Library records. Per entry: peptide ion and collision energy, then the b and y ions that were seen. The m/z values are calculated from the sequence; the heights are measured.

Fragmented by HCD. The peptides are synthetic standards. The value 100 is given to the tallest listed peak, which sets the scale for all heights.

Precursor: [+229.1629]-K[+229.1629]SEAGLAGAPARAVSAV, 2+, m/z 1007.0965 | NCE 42
586.856 : 100 "b8++";
622.374 : 65 "b9++";
674.460 : 17 "b2";
706.419 : 13 "b11++";
770.452 : 28 "y8";
784.470 : 16 "b12++";
803.503 : 37 "b3";
874.540 : 19 "b4";
898.510 : 23 "y10";
931.561 : 47 "b5";
969.548 : 22 "y11";
1044.645 : 26 "b6";
1082.632 : 11 "y12";
1115.682 : 26 "b7";
1139.653 : 14 "y13";
1172.704 : 43 "b8";
1210.690 : 39 "y14";
1243.741 : 47 "b9";
1426.765 : 27 "y16"

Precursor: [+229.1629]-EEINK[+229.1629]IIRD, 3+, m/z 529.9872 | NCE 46
290.146 : 10 "y2";
359.213 : 33 "b1";
403.230 : 12 "y3";
437.290 : 2 "y5++";
488.255 : 97 "b2";
494.311 : 3 "y6++";
516.314 : 13 "y4";
536.824 : 100 "b5++";
550.853 : 11 "y7++";
593.366 : 19 "b6++";
601.339 : 42 "b3";
615.374 : 7 "y8++";
649.908 : 13 "b7++";
715.382 : 36 "b4";
987.615 : 5 "y6";
1100.699 : 4 "y7"

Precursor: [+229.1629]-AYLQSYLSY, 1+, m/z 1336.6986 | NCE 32
269.113 : 2 "y2";
301.207 : 36 "b1";
464.271 : 82 "b2";
577.355 : 76 "b3";
705.413 : 100 "b4";
792.445 : 90 "b5";
955.509 : 80 "b6";
1068.593 : 58 "b7";
1155.625 : 24 "b8"

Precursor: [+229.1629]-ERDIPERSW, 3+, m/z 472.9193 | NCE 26
205.097 : 13 "y1";
258.161 : 11 "b2++";
292.129 : 7 "y2";
315.674 : 100 "b3++";
337.666 : 28 "y5++";
359.213 : 4 "b1";
372.216 : 25 "b4++";
420.742 : 3 "b5++";
448.230 : 11 "y3";
485.264 : 22 "b6++";
529.773 : 9 "y8++";
577.273 : 7 "y4";
674.326 : 93 "y5";
787.410 : 53 "y6";
902.437 : 9 "y7"

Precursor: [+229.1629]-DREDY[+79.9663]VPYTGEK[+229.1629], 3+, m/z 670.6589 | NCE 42
251.153 : 4 "b2++";
315.674 : 3 "b3++";
345.197 : 4 "b1";
373.188 : 100 "b4++";
376.276 : 17 "y1";
494.702 : 53 "b5++";
501.298 : 1 "b2";
505.318 : 6 "y2";
544.237 : 13 "b6++";
562.340 : 23 "y3";
592.763 : 6 "b7++";
630.341 : 1 "b3";
663.387 : 30 "y4";
674.295 : 1 "b8++";
745.368 : 12 "b4";
826.451 : 10 "y5";
923.504 : 13 "y6";
988.397 : 7 "b5";
1087.466 : 4 "b6"

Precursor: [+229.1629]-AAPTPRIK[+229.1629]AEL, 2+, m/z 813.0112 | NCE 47
301.207 : 100 "b1";
372.244 : 66 "b2";
412.253 : 1 "b6++";
469.297 : 6 "b3";
528.342 : 2 "y7++";
570.345 : 17 "b4";
647.424 : 1 "b8++";
689.440 : 15 "y4";
747.464 : 1 "b10++";
802.524 : 7 "y5";
823.499 : 3 "b6";
936.583 : 2 "b7";
1055.677 : 6 "y7";
1253.778 : 5 "y9";
1324.815 : 3 "y10"

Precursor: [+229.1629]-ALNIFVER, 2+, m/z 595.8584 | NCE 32
175.119 : 100 "y1";
301.207 : 33 "b1";
414.291 : 11 "b2";
528.334 : 33 "b3";
641.418 : 67 "b4";
777.425 : 22 "y6";
788.487 : 67 "b5";
887.555 : 33 "b6";
890.509 : 33 "y7";
1016.598 : 56 "b7"

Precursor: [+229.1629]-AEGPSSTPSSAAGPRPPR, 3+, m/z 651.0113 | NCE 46
175.119 : 33 "y1";
272.172 : 7 "y2";
301.207 : 36 "b1";
311.693 : 2 "y5++";
340.204 : 4 "y6++";
369.224 : 42 "y3";
375.722 : 3 "y7++";
411.241 : 3 "y8++";
430.250 : 49 "b2";
454.757 : 3 "y9++";
487.271 : 100 "b3";
498.273 : 2 "y10++";
546.799 : 15 "y11++";
584.324 : 4 "b4";
597.323 : 2 "y12++";
622.378 : 3 "y5";
640.839 : 1 "y13++";
671.356 : 33 "b5";
679.400 : 5 "y6";
684.355 : 1 "y14++";
732.881 : 2 "y15++";
750.437 : 4 "y7";
758.388 : 24 "b6";
761.392 : 7 "y16++";
821.474 : 3 "y8";
825.913 : 1 "y17++";
840.431 : 2 "b16++";
859.436 : 13 "b7";
888.958 : 1 "b17++";
908.506 : 3 "y9";
995.538 : 4 "y10";
1092.591 : 11 "y11";
1193.639 : 1 "y12"